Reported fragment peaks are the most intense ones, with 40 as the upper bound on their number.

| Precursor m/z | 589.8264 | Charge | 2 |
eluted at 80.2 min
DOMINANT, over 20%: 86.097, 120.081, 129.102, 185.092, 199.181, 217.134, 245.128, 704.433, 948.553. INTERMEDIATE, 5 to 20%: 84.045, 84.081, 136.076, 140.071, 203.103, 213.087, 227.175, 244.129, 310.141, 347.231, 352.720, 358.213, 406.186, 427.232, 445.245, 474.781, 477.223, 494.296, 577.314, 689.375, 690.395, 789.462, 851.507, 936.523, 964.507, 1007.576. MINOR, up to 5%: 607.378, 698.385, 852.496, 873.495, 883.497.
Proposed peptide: ETPFPLFSIK
Conf.: 99%
Mods: none
Calculated monoisotopic mass: 1177.6383 Da
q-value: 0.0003
From protein: PHD and RING finger domain-containing protein 1 (Phrf1, A6H619)
Organism: Mus musculus
Precursor neutral mass: 1177.638 Da
Order not fixed by the main ion series: E1-T2, S8-K10
Peak identities:
- y_3 +SIK, 347.231
- y_4 +F, 494.296
- y_5 +L, 607.378
- y_6 +P, 704.433
- y_6(2+), 352.720
- y_7 +F, 851.507
- y_8 +P, 948.553
- y_8(2+), 474.781
- y_1-H2O, 129.102
- b_2-H2O, 213.087
- b_3-H2O, 310.141
- a_2, 203.103
- internal-PF-CO, 217.134
- internal-PF, 245.128
- internal-FPL, 358.213
- internal-PLFS, 445.245
- E-H2O immonium, 84.045
- K-NH3 immonium, 84.081
- L/I immonium, 86.097
- F immonium, 120.081
Probably co-isolated: TAAFVLAMLSR [z=2] - b_3 244.129, y_5 577.314, y_6 690.395, y_7 789.462

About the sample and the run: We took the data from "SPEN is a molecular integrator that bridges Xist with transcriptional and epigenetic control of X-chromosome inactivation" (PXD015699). Source species: Mus musculus. Nuclear extracts from 50 million cells, sonication and Benzonase digestion, overnight GFP-trap magnetic agarose immunoprecipitation, five washes. Experimental condition: material: nuclear extract; extract: GFP-trap immunoprecipitate. Digestion protease: trypsin. Peptides were fragmented with HCD and the spectra were recorded on Q Exactive HF-X.